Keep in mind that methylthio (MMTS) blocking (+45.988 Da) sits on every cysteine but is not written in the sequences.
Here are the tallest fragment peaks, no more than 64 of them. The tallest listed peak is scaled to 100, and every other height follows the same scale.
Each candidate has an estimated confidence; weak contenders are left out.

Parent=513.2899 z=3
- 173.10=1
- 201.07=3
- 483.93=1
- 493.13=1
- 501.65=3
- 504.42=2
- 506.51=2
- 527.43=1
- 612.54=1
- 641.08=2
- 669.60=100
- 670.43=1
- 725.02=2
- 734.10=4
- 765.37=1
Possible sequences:
- AEGGGIELISHIITK [0.90]
Modified residues: none; Theoretical neutral mass: 1536.8512 Da; Matched intensity: 87%; Observed mass: 1536.848 Da
Labelled peaks: y13^2 669.60; y14^2 734.10; b2 201.07; y14-18^2 725.02; y12^2 641.08

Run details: Organism of origin: Bemisia tabaci. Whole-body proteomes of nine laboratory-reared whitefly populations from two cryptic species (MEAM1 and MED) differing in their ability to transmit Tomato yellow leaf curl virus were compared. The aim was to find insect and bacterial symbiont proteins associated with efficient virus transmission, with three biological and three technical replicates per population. Experimental condition: material: whole adult insects; medium: cotton seedlings. The digestion used trypsin. Tandem mass spectra were obtained on LTQ Orbitrap Velos. MS2 resolution: low (0.5 m/z tolerance).